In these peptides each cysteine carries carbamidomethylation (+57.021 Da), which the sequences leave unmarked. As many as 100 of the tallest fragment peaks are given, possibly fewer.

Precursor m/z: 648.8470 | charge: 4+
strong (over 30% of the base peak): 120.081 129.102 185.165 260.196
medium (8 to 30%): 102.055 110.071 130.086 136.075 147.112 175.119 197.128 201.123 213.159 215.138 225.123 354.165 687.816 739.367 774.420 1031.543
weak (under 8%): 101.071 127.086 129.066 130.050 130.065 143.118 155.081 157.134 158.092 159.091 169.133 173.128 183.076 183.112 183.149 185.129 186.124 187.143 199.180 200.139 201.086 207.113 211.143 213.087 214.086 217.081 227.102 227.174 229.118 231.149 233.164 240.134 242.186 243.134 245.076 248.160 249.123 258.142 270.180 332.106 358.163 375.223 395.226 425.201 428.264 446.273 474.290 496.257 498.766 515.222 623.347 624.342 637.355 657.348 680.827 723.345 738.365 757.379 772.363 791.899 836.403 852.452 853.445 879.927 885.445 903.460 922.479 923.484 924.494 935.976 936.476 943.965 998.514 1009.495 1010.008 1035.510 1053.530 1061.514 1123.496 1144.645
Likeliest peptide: LVGLKFM(ox)QASEDLLKEHYVDLK
Confidence: 99%
PTMs: oxidation on M7
Calculated mass: 2591.3669 Da
Share of listed intensity explained: 55%
Bonds covered: 11 of 21
Source protein: Nucleoside diphosphate kinase A (NME1, P15531)
Protein's organism: Homo sapiens
Fragment ions: imm(Q) at 101.071 | imm(E) at 102.055 | imm(H) at 110.071 | imm(F) at 120.081 | y1-H2O at 129.102 | y1-NH3 at 130.086 | imm(Y) at 136.075 | y1 at 147.112 | a2 at 185.165 | b2 at 213.159 | a3 at 242.186 | y2 at 260.196 | b3 at 270.180 | internal SED at 332.106 | internal EDL at 358.163 | y3 at 375.223 | internal GLKF at 446.273 | y4 at 474.290 | internal HYVD at 515.222 | y5 at 637.355 | y6-NH3 at 757.379 | y6 at 774.420 | y7-H2O at 885.445 | y7 at 903.460 | y8 at 1031.543 | y9 at 1144.645

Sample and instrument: The sample was obtained from Homo sapiens. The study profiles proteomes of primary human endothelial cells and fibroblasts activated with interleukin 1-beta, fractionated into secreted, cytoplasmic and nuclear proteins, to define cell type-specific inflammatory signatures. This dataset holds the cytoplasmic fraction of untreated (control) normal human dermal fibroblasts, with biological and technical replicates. Cells fractionated into secreted, cytoplasmic and nuclear fractions; proteins digested for bottom-up data-dependent LC-MS/MS on a Q Exactive Orbitrap; MaxQuant label-free quantification. Recorded for this sample: material: primary fibroblasts; treatment: untreated control; extract: cytoplasmic fraction; method: LC-MS/MS data-dependent, Q Exactive, label-free. The digestion used trypsin. The fragmentation method was HCD.